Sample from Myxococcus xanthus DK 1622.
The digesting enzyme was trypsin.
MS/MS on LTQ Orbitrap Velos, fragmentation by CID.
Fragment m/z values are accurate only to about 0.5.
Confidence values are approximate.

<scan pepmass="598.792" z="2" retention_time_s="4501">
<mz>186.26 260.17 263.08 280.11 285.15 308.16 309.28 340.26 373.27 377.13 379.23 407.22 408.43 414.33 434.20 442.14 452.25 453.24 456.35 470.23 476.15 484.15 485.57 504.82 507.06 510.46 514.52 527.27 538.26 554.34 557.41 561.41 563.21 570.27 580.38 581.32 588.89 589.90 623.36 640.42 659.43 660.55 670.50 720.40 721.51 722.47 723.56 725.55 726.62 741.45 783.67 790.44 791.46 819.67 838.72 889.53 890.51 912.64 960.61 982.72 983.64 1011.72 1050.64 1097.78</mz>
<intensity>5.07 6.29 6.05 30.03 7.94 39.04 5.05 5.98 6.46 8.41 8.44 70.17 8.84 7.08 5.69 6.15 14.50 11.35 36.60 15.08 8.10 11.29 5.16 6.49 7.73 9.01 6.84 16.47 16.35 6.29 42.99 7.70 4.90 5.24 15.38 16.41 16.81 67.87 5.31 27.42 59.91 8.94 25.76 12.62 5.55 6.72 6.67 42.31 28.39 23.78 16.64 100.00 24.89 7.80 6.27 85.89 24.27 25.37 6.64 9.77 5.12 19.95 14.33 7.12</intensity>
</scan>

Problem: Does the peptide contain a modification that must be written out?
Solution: Yes, this peptide has carbamidomethylation on C1.

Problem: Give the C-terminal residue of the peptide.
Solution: It is lysine (K).

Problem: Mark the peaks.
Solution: 260.17 (y2); 280.11 (a2); 308.16 (b2); 373.27 (y3); 379.23 (a3); 407.22 (b3); 538.26 (b4); 589.90 (p-H2O²⁺); 659.43 (y6); 660.55 (y6+i); 790.44 (y7); 791.46 (y7+i); 889.53 (y8); 890.51 (y8+i); 1050.64 (b9)

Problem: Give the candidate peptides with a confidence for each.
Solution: C(cam)FVMGDNLLK (99%)

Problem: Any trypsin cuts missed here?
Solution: The peptide contains none.

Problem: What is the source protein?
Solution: Glyceraldehyde-3-phosphate dehydrogenase (gapA, Q1D8J1), residues 300 to 309.

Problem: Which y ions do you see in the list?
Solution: y2, y3, y6, y7 and y8.